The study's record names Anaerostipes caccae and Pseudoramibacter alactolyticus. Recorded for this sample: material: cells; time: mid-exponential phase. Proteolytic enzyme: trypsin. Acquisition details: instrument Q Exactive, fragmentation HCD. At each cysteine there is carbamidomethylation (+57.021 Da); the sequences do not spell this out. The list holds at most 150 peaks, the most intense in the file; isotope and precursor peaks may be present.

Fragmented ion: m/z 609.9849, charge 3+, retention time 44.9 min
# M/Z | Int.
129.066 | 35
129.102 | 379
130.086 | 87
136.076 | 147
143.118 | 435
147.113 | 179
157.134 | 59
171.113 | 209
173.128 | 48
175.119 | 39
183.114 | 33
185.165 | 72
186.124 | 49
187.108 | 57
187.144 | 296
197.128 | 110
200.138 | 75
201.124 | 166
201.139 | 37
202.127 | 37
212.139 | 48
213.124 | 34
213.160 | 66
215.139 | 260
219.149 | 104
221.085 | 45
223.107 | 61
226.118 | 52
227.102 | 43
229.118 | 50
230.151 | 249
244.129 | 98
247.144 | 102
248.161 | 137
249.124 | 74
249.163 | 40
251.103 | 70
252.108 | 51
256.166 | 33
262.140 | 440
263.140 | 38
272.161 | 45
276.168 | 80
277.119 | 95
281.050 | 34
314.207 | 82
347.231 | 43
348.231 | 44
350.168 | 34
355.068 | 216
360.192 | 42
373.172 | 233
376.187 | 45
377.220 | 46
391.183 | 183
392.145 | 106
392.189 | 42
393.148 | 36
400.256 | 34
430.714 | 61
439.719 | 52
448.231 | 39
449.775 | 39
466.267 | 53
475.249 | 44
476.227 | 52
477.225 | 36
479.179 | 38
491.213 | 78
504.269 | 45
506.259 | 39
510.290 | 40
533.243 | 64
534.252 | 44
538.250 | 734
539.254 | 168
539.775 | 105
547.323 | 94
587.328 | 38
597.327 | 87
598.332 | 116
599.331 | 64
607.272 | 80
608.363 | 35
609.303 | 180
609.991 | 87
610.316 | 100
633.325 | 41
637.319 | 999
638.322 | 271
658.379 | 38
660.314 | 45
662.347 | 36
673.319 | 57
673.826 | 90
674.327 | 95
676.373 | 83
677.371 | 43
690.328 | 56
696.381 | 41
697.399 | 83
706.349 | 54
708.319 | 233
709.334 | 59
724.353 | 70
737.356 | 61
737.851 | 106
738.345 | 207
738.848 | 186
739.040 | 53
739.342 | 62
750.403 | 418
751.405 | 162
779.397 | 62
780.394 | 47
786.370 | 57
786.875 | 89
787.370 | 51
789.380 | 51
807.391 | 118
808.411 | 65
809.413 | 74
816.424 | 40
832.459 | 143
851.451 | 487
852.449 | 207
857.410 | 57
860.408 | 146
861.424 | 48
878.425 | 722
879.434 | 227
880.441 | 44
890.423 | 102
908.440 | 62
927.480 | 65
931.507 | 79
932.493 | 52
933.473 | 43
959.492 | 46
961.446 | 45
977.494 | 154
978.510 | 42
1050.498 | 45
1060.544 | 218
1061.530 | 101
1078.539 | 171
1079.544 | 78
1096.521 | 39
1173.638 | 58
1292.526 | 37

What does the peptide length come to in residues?
16 amino acid residues.

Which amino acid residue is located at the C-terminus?
Lysine, written K.

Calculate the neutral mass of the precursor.
1826.933 Da [(m/z − 1.00728) × 3].

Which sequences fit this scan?
#1 AVTKFESDVTIVFEDK (prob. 0.99)

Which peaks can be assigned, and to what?
129.102 y1-18, 130.086 y1-17, 143.118 a2, 147.113 y1, 171.113 b2, 173.128 internal VT-28, 183.114 internal VT-18, 185.165 internal IV-28, 187.144 internal TI-28, 197.128 internal TI-18, 201.124 internal VT, 202.127 internal VT M+1, 212.139 internal TK-18, 213.160 internal IV, 215.139 internal TI, 219.149 internal VF-28, 230.151 internal TK, 244.129 y2-18, 247.144 internal VF, 249.124 internal FE-28, 262.140 y2, 272.161 b3, 277.119 internal FE, 314.207 internal VTI, 373.172 y3-18, 376.187 internal VFE, 377.220 internal TKF, 391.183 y3, 392.145 internal FED, 392.189 y3 M+1, 393.148 internal FED M+1, 400.256 b4, 430.714 b8-18^2, 439.719 b8^2, 479.179 internal FESD, 491.213 internal VFED, 506.259 internal TKFE, 538.250 y4, 539.254 y4 M+1, 539.775 b10^2, 547.323 b5, 637.319 y5, 638.322 y5 M+1, 676.373 b6, 677.371 b6 M+1, 750.403 y6, 751.405 y6 M+1, 851.451 y7, 852.449 y7 M+1, 860.408 b8-18, 878.425 b8, 879.434 b8 M+1, 880.441 b8 M+2, 977.494 b9, 1078.539 b10, 1079.544 b10 M+1